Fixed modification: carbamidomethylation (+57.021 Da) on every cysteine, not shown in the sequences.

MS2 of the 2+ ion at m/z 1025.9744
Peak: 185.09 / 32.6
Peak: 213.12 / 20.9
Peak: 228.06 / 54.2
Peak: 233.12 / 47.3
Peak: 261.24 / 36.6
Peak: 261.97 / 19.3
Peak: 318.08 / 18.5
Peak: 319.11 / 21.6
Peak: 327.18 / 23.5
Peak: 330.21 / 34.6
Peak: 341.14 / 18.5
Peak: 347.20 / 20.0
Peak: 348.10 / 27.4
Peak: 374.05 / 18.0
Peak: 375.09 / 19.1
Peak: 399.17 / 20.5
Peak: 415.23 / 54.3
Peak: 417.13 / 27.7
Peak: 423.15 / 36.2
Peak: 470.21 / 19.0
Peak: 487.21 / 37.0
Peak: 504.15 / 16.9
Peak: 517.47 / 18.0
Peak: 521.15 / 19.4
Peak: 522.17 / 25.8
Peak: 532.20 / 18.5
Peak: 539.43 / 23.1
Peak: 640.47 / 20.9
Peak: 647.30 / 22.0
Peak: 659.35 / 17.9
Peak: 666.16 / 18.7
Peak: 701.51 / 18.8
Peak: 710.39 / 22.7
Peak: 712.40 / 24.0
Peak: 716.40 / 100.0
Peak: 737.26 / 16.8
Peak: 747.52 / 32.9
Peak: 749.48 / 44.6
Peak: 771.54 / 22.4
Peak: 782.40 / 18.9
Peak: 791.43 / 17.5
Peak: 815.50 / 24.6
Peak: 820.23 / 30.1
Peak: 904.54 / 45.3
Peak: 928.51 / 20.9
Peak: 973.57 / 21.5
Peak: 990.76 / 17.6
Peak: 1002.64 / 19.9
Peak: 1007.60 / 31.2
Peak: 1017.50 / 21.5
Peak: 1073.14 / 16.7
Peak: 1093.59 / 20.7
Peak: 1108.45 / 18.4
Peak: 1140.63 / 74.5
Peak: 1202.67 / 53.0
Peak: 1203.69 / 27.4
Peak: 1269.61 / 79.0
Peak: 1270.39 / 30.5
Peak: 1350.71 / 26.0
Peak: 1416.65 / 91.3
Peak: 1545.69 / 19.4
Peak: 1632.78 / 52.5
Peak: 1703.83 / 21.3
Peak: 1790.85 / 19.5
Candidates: {"LFSASEFEDPLVGEDTER[Label:13C(6)15N(4)]": 0.99}
Modified residues: a heavy SILAC label on R18 | Calculated monoisotopic mass: 2049.9406 Da | Explained intensity: 40% | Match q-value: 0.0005 | Protein: Squalene synthase (FDFT1, P37268) | Protein positions: 186-203 | Organism: Homo sapiens
Fragment ions:
185.09,y1
233.12,a2
261.24,b2
330.21,b3-H2O
348.10,b3
415.23,y3
659.35,y5
716.40,y6
782.40,b7
815.50,y7
928.51,y8
1140.63,y10
1269.61,y11
1416.65,y12
1545.69,y13
1632.78,y14
1703.83,y15
1790.85,y16

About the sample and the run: Species: Homo sapiens. The sample: strain: HEK293 Flp-In T-REx; material: whole cell lysate; medium: SILAC DMEM high glucose with 10% dialyzed FBS; time: 72 h after siRNA transfection; silac mix: TRABD siRNA versus non-targeting siRNA. Digestion: trypsin. The measurements used Orbitrap Ascend as the mass spectrometer and HCD for fragmentation. Fragment tolerance: 0.5 m/z.